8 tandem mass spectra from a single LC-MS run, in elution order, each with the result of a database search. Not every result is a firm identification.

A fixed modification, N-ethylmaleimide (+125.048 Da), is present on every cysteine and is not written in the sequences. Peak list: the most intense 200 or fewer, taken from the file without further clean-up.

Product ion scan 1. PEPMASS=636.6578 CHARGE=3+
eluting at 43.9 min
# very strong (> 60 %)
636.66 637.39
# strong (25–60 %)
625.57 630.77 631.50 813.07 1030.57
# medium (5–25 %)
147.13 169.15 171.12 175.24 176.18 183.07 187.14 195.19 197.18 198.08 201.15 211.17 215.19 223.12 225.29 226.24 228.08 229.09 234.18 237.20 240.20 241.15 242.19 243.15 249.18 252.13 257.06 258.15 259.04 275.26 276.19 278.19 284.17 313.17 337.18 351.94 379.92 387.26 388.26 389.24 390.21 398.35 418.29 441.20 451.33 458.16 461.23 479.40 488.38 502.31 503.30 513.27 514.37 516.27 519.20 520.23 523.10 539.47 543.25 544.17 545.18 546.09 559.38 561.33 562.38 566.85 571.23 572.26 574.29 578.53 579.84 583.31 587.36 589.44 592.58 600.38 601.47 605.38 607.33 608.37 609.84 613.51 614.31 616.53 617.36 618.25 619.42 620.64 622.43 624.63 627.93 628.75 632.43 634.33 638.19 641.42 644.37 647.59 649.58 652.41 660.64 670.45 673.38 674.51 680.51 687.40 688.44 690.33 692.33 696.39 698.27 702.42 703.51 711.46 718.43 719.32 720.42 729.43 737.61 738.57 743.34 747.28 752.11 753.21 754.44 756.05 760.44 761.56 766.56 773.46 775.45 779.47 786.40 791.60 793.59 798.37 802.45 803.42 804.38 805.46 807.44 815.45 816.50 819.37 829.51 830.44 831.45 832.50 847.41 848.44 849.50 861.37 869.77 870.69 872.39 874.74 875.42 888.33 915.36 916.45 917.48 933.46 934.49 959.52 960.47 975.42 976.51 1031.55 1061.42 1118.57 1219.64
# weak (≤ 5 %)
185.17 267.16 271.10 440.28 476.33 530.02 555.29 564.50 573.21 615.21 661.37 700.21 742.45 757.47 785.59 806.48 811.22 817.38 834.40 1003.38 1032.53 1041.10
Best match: [Acetyl]-KLNYEENKEESLLEK [85%]; alternatively another sequence or form [15%]
Protein match: Structural maintenance of chromosomes protein 2 (SMC2, O95347)
Position in protein: 467-481
Precursor neutral mass: 1906.952 Da
Identified fragments: 813.07 = y13++; 630.77 = precursor-H2O+++; 847.41 = y7; 756.05 = y12++; 869.77 = y14++; 147.13 = y1; 933.46 = b7; 258.15 = y2-H2O; 276.19 = y2; 718.43 = y6; 848.44 = y7 13C; 674.51 = y11++; 545.18 = y9++ or b13+++; 171.12 = b1; 934.49 = b7 13C; 502.31 = y4; 389.24 = y3; 488.38 = y8++; 819.37 = b6; 398.35 = b3; 589.44 = y5; 719.32 = y6 13C; 561.33 = b4; 760.44 = b12++; 609.84 = y10++; 284.17 = b2; 690.33 = b5

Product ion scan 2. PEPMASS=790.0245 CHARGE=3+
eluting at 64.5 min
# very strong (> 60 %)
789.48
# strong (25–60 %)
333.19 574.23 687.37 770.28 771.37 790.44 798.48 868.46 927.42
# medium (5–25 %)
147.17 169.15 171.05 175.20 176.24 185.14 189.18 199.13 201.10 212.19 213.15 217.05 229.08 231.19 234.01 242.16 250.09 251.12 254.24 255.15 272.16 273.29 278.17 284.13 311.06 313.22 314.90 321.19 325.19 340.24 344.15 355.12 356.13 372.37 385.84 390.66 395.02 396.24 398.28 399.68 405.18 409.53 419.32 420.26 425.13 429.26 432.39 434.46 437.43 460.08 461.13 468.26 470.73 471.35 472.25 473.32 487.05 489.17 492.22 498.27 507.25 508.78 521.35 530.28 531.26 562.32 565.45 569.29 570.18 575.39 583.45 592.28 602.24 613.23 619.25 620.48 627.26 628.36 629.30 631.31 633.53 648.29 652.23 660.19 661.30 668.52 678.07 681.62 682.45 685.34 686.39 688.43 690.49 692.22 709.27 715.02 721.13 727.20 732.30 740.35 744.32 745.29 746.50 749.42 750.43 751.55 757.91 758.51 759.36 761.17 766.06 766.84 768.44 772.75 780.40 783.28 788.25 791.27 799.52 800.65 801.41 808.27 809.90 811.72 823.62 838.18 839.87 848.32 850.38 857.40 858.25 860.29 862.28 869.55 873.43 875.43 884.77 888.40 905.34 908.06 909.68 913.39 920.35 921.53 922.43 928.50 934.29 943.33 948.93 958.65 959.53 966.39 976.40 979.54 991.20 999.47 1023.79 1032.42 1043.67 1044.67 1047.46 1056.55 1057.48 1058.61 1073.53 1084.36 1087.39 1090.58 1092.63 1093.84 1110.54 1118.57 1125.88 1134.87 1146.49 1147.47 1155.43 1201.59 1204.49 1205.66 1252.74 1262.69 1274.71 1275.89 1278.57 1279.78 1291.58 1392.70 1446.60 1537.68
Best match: HGDEIITSTTSNYETQTFSSK plus a sodium ion in place of a proton (+21.982 Da), site not determined [90%]
Precursor neutral mass: 2367.052 Da
Identified fragments: 687.37 = b6; 574.23 = b5; 927.42 = y8; 798.48 = y7; 1090.58 = y9; 857.40 = b8-H2O; 976.40 = b9; 468.26 = y4; 1204.49 = y10; 1291.58 = y11; 461.13 = b4; 688.43 = b6 13C; 875.43 = b8; 344.15 = b6++; 1205.66 = y10 13C; 575.39 = b5 13C; 1278.57 = b12; 928.50 = y8 13C; 799.52 = y7 13C; 321.19 = y3; 569.29 = y5; 780.40 = y7-H2O; 1392.70 = y12; 147.17 = y1; 1073.53 = y9-NH3; 231.19 = b4++

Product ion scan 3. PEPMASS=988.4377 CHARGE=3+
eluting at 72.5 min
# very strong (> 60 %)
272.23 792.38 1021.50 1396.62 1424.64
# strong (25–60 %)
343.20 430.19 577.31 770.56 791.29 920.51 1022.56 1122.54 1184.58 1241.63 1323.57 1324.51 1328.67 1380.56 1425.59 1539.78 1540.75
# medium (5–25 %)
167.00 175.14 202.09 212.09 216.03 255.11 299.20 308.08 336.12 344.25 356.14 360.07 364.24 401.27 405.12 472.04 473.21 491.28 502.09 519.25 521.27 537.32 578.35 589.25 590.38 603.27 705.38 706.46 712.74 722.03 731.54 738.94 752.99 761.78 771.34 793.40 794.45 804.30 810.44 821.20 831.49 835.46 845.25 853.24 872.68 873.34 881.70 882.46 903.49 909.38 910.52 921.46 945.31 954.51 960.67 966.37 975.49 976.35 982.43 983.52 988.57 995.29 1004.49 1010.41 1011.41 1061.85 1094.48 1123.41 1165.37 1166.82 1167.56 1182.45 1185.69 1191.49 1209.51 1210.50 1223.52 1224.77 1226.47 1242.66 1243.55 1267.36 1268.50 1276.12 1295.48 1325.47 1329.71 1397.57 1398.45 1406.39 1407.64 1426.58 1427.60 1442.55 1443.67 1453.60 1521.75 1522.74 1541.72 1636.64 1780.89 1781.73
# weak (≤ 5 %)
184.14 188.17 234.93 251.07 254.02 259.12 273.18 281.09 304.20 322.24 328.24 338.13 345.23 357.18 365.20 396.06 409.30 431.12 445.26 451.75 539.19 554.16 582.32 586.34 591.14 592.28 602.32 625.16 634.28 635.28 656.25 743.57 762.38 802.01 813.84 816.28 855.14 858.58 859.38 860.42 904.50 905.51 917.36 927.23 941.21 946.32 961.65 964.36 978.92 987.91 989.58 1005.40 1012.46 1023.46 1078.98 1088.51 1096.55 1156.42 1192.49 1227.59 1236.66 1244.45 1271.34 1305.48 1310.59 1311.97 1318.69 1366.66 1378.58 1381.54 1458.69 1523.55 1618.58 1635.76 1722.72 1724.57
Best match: GGYDGYRPSFSNTPNSGYTQSQFSAPR plus a sodium ion in place of a proton (+21.982 Da), site not determined [90%]
Protein match: Caprin-1 (CAPRIN1, Q14444)
Position in protein: 634-660
Precursor neutral mass: 2962.291 Da
Identified fragments: 792.38 = y7; 1424.64 = b13; 1021.50 = y9; 272.23 = y2; 1425.59 = b13 13C; 1241.63 = y11; 791.29 = b7; 770.56 = y14++; 920.51 = y8; 1323.57 = b12; 430.19 = y4; 343.20 = y3; 1184.58 = y10; 1324.51 = b12 13C; 1328.67 = y12; 577.31 = y5; 1540.75 = y14 13C; 1539.78 = y14; 1122.54 = b10; 793.40 = y7 13C; 1329.71 = y12 13C; 705.38 = y6; 1185.69 = y10 13C; 1209.51 = b11; 1242.66 = y11 13C; 1094.48 = a10; 712.74 = b13++; 1165.37 = y21++; 472.04 = b5; 1522.74 = y14-NH3; 1123.41 = b10 13C; 975.49 = b9; 1167.56 = y10-NH3; 1407.64 = b13-NH3; 1004.49 = y9-NH3; 706.46 = y6 13C; 175.14 = y1; 982.43 = precursor-H2O+++; 473.21 = b5 13C; 1191.49 = b11-H2O; 1636.64 = b15 13C; 903.49 = y8-NH3; 1722.72 = b16; 1005.40 = y9-NH3 13C; 1635.76 = b15; 431.12 = y4 13C; 1523.55 = y14-NH3 13C; 904.50 = y8-NH3 13C

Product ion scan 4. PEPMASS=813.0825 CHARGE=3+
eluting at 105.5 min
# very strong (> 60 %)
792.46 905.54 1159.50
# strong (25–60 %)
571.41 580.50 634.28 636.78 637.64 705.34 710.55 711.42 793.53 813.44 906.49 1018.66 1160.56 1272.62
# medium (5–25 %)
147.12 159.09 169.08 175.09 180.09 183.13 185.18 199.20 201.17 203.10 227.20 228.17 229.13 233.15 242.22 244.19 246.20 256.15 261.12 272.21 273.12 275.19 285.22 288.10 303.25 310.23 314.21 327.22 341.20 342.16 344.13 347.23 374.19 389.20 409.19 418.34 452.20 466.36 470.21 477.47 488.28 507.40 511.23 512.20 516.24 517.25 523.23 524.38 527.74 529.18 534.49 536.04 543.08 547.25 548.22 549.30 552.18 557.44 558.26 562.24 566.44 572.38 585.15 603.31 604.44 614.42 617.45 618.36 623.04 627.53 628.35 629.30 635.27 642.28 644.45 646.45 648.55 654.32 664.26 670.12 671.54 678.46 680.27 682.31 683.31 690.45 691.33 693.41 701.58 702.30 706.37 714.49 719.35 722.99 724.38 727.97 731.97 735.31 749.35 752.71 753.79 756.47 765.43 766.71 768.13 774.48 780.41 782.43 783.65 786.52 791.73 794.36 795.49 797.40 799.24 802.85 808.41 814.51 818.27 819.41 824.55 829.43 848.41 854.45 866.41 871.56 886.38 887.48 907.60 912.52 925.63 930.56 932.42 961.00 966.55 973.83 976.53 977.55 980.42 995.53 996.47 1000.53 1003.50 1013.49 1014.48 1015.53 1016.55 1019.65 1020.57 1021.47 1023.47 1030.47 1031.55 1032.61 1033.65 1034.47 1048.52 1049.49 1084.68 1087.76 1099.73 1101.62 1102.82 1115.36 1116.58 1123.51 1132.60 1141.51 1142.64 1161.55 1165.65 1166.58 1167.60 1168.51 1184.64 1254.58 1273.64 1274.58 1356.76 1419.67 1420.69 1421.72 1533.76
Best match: unassigned
Precursor neutral mass: 2436.226 Da

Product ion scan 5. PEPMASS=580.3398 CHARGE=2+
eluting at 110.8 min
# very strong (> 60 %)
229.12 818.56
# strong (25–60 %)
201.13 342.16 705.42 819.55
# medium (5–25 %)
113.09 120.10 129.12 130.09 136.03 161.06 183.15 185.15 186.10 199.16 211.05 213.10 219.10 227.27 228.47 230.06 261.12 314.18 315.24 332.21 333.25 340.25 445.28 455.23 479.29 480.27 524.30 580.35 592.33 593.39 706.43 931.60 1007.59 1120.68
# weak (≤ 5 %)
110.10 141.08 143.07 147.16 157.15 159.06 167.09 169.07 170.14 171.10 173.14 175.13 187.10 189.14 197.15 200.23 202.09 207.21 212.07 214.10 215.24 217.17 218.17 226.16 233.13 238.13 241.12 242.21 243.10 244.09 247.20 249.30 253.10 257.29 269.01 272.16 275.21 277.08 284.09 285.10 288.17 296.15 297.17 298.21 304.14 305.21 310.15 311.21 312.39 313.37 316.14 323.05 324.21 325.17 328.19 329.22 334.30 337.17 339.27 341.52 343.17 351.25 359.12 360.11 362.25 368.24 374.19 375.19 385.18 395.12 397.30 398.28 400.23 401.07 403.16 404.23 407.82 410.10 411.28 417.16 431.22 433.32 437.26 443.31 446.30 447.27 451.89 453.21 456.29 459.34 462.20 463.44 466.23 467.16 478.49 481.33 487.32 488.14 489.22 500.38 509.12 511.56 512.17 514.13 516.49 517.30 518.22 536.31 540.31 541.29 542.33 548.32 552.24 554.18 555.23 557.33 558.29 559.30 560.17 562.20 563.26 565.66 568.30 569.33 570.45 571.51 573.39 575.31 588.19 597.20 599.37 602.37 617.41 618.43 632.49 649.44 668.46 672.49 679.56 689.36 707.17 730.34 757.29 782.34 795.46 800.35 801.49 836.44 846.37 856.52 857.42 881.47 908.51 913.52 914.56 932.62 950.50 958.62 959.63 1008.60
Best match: [Acetyl]-DAIILIFANK [85%]; alternatively another sequence or form [15%]
Precursor neutral mass: 1158.665 Da
Identified fragments: 229.12 = b2; 818.56 = y7; 201.13 = a2; 705.42 = y6; 819.55 = y7 13C; 342.16 = b3; 479.29 = y4; 592.33 = y5; 314.18 = a3 or y3-H2O; 332.21 = y3; 261.12 = y2; 120.10 = immonium F; 211.05 = b2-H2O; 706.43 = y6 13C; 129.12 = y1-H2O; 931.60 = y8; 455.23 = b4; 593.39 = y5 13C; 480.27 = y4 13C; 147.16 = y1; 932.62 = y8 13C; 568.30 = b5; 456.29 = b4 13C; 437.26 = b4-H2O

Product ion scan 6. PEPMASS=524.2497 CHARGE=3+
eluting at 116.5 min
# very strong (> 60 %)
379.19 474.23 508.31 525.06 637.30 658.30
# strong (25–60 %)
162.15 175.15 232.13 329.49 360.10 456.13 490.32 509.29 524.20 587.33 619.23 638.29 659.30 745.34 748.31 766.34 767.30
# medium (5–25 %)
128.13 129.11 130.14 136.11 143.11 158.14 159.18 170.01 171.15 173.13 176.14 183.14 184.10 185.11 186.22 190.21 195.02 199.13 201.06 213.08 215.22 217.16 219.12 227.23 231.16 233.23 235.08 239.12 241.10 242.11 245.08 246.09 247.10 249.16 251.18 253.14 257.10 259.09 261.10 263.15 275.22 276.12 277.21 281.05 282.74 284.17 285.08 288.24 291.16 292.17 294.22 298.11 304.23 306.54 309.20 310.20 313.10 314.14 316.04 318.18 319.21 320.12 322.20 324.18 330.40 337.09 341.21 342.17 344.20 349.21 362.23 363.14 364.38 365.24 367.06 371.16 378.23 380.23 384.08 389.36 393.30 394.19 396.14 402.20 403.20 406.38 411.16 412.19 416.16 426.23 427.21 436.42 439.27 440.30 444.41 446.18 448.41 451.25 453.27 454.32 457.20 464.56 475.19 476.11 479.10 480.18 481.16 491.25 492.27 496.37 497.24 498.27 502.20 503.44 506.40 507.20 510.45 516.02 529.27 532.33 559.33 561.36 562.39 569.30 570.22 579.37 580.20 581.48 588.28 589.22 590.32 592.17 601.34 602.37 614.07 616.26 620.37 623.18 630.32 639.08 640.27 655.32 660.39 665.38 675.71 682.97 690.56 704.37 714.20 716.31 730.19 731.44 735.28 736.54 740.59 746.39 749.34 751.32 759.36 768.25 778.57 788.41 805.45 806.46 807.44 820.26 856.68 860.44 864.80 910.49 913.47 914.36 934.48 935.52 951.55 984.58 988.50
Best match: [Acetyl]-FFHLAFEEEFGR [80%]; alternatively another sequence or form [20%]
Precursor neutral mass: 1569.727 Da
Identified fragments: 637.30 = y5; 658.30 = b5; 474.23 = b3; 508.31 = y4; 379.19 = y3; 587.33 = b4; 766.34 = y6; 232.13 = y2; 659.30 = b5 13C; 162.15 = a1; 638.29 = y5 13C; 175.15 = y1; 509.29 = y4 13C; 767.30 = y6 13C; 588.28 = b4 13C; 475.19 = b3 13C; 380.23 = y3 13C; 805.45 = b6; 913.47 = y7; 569.30 = b4-H2O; 446.18 = a3; 532.33 = b8++; 309.20 = a2; 934.48 = b7; 337.09 = b2; 914.36 = y7 13C

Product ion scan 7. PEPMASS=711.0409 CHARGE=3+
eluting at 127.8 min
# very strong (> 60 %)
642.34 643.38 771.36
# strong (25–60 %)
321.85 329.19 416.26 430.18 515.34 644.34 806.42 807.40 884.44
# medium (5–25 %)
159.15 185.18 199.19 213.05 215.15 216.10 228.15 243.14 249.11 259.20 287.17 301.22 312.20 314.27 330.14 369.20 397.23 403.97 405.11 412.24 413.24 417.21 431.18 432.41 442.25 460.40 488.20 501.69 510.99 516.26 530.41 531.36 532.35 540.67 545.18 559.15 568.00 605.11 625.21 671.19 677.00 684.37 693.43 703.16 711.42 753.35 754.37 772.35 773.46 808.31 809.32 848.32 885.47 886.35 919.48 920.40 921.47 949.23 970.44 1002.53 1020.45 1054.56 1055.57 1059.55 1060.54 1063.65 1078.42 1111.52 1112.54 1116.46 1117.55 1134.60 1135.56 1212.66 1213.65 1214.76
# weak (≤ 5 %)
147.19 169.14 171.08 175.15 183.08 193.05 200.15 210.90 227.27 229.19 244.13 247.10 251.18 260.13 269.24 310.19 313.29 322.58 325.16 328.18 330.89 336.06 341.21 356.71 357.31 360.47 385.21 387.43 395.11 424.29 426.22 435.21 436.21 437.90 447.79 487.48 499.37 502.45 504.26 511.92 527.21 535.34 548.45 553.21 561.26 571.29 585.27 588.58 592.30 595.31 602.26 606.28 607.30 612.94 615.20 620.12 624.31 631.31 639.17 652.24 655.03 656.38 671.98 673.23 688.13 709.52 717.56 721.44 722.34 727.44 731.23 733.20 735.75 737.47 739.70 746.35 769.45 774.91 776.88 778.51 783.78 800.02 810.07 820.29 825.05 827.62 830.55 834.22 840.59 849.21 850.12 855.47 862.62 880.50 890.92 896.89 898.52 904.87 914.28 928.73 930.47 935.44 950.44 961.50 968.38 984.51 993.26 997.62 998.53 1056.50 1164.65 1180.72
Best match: [Delta:H(2)C(2)]-FLEVQYLTGGLIEPDTPGR [75%]; alternatively another sequence or form [25%]
Precursor neutral mass: 2130.101 Da
Identified fragments: 642.34 = y6; 771.36 = y7; 806.42 = b6; 416.26 = b3; 430.18 = y4; 884.44 = y8; 515.34 = b4; 807.40 = b6 13C; 329.19 = y3; 321.85 = y6++; 885.47 = y8 13C; 259.20 = a2; 772.35 = y7 13C; 530.41 = b9-H2O++; 919.48 = b7; 1212.66 = y12; 215.15 = y2-NH3; 287.17 = b2; 1111.52 = y11; 312.20 = y3-NH3; 568.00 = b10++; 431.18 = y4 13C; 920.40 = b7 13C; 413.24 = y4-NH3; 1112.54 = y11 13C; 753.35 = y7-H2O; 809.32 = y15++; 625.21 = y6-NH3 or b5-H2O; 1020.45 = b8; 1134.60 = b10; 460.40 = b7++; 417.21 = b3 13C; 1054.56 = y10; 1135.56 = b10 13C; 175.15 = y1; 997.62 = y9

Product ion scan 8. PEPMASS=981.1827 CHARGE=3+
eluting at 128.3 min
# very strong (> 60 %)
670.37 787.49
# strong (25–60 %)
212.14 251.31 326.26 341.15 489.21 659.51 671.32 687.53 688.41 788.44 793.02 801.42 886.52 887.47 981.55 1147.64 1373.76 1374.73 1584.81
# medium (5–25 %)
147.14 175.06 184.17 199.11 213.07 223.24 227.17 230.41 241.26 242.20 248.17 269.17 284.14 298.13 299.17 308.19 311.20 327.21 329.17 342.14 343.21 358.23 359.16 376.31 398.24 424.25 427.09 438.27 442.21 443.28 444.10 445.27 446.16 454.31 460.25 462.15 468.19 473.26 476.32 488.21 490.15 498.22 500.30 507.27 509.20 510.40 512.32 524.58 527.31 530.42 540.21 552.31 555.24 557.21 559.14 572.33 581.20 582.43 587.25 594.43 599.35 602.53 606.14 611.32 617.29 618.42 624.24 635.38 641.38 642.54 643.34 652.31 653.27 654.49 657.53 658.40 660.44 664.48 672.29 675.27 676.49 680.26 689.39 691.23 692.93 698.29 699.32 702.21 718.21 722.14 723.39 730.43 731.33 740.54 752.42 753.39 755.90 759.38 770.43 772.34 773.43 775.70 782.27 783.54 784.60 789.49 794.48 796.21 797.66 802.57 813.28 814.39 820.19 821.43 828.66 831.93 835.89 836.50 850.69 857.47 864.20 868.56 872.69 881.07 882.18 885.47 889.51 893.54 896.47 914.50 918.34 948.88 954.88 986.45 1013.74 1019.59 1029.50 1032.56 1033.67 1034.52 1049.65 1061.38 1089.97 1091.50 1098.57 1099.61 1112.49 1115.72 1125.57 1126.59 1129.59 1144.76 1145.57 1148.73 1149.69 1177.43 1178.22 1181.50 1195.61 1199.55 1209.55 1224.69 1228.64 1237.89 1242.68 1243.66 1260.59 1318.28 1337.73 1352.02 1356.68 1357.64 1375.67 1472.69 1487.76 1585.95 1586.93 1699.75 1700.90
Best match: [Acetyl]-LLGFGSALLDNVDPNPENFVGAGIIQTK [60%]; alternatively another sequence or form [40%]
Precursor neutral mass: 2940.526 Da
Identified fragments: 787.49 = y8; 670.37 = b7-H2O; 1373.76 = y13; 1374.73 = y13 13C; 886.52 = y9; 688.41 = b7; 687.53 = y13++; 801.42 = b8; 1584.81 = y15; 1147.64 = y11; 788.44 = y8 13C; 326.26 = b3; 671.32 = b7-H2O 13C; 659.51 = y6; 793.02 = y15++; 887.47 = y9 13C; 489.21 = y4; 376.31 = y3; 241.26 = a2; 689.39 = b7 13C; 1033.67 = y10; 599.35 = b6-H2O; 1242.68 = b12; 1585.95 = y15 13C; 445.27 = a4; 358.23 = y3-H2O; 530.42 = b5; 1148.73 = y11 13C; 1034.52 = y10 13C; 1243.66 = b12 13C; 248.17 = y2; 269.17 = b2; 868.56 = y9-H2O; 473.26 = b4; 1357.64 = b13; 770.43 = y8-NH3; 1126.59 = b11-NH3; 308.19 = b3-H2O; 602.53 = y5; 730.43 = y7; 660.44 = y6 13C; 914.50 = b9; 147.14 = y1; 1125.57 = b11-H2O; 641.38 = y6-H2O; 1029.50 = b10; 1224.69 = b12-H2O; 802.57 = b8 13C; 512.32 = b5-H2O; 617.29 = b6; 1487.76 = y14

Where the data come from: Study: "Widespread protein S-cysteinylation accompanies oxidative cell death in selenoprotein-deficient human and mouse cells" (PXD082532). The study's record names Homo sapiens and Mus musculus. Conditions of this sample: extract: in-gel tryptic digest. Enzyme: trypsin. For these measurements the instrument was Orbitrap Fusion Lumos and fragmentation was done by HCD. Fragment masses are of low resolution, good to about 0.5 m/z.